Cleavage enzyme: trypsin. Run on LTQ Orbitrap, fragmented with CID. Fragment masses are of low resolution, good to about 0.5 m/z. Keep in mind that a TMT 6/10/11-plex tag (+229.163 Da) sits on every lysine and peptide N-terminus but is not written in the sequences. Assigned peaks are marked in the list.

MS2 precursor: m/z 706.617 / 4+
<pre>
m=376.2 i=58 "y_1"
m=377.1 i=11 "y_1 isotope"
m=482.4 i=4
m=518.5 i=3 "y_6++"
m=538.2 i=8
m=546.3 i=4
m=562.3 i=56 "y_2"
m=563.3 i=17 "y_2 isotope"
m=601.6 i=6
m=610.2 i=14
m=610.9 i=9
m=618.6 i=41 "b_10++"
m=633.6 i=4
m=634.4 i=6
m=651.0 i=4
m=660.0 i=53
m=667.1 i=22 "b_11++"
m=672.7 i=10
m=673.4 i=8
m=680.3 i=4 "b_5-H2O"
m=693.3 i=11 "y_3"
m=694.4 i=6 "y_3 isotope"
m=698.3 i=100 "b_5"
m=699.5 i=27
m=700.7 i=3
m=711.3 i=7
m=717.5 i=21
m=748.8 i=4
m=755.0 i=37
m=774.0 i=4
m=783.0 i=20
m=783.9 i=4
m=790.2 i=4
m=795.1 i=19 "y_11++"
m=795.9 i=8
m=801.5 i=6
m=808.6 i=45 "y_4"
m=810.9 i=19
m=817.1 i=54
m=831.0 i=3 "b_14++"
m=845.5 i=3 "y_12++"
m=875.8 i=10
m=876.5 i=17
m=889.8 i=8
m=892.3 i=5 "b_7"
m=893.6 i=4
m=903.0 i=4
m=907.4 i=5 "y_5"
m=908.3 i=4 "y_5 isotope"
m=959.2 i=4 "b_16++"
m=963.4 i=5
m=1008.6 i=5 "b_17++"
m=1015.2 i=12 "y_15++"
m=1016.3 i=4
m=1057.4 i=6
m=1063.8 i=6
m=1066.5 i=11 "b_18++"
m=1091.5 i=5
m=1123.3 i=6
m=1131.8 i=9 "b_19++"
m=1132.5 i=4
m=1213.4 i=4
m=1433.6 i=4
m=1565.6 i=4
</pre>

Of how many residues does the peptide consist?
A total of 21 residues.

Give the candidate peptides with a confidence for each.
1. NAPSVPPQNTPQEAQQVDMWK	99%

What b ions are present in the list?
b5, b7, b10, b11, b14, b16, b17, b18 and b19.

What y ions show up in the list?
y1, y2, y3, y4, y5, y6, y11, y12 and y15.

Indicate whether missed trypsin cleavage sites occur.
No missed sites.